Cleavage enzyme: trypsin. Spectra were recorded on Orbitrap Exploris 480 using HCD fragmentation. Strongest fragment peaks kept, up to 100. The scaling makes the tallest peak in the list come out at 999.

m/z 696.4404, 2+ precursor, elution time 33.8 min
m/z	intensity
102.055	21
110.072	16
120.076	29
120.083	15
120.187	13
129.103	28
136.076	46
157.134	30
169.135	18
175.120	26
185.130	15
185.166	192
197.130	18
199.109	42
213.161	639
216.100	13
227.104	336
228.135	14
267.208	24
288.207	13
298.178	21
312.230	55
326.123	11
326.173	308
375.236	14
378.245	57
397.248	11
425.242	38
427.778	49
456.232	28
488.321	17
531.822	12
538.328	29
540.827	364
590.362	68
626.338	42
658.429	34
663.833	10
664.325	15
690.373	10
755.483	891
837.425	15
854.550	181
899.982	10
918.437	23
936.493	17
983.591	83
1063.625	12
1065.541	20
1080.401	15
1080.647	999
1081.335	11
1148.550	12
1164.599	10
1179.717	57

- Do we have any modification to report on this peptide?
  No, none.

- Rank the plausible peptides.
    VLVPEVPGLIVTR [99%]

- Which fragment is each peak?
  immonium E 102.06, int VP-CO 169.14, y1 175.12, a2 185.17, int VP 197.13, int PE-CO 199.11, b2 213.16, int PE 227.10, b3 312.23, int VPE 326.17, y3 375.24, y7^2+ 378.25, int VPEV 425.24, y8^2+ 427.78, y4 488.32, y10-H2O^2+ 531.82, b5 538.33, y10^2+ 540.83, y11^2+ 590.36, y6 658.43, y7 755.48, y8 854.55, y9 983.59, y10-NH3 1063.63, y10 1080.65, y11 1179.72